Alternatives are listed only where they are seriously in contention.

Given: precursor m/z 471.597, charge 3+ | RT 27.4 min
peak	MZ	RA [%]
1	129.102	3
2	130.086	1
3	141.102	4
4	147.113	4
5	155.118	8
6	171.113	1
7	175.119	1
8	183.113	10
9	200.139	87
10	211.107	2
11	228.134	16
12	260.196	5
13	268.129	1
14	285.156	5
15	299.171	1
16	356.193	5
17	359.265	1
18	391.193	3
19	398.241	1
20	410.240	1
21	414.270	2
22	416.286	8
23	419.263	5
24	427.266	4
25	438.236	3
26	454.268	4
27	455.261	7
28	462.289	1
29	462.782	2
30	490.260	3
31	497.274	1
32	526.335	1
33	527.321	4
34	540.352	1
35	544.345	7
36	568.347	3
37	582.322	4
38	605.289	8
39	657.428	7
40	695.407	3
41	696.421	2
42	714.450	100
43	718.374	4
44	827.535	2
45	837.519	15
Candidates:
1. KNEPLLLDVTDR | 0.90
Chemical formula: C61H105N17O21
Calculated monoisotopic mass: 1411.7671 Da
Bond coverage: 6 of 11
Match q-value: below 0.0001
From protein: Zinc metalloprotease (Amuc_1558, B2ULJ2)
Position in protein: 276-287
Observed mass: 1411.769 Da
Residues whose order the peaks leave open: K1-L5, T10-D11
Identified fragments:
* 175.119 = y1
* 391.193 = y3
* 490.260 = y4
* 582.322 = b5
* 605.289 = y5
* 695.407 = b6
* 718.374 = y6
Probable co-eluting peptide: NIGLQGVLK (2+), giving y1 147.113, b2 228.134, y2 260.196, b3 285.156, y3 359.265, b4 398.241, y4 416.286, y5 544.345, y6 657.428, y7 714.450, y8 827.535

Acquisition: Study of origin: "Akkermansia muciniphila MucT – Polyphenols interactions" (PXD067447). Taxonomy: Akkermansia muciniphila ATCC BAA-835. The sample: strain: MucT (ATCC BAA-835); material: cells; medium: basal medium; treatment: vehicle control; time: 12 h. Digestion enzyme: trypsin. Fragmentation: HCD; instrument: Orbitrap Exploris 480.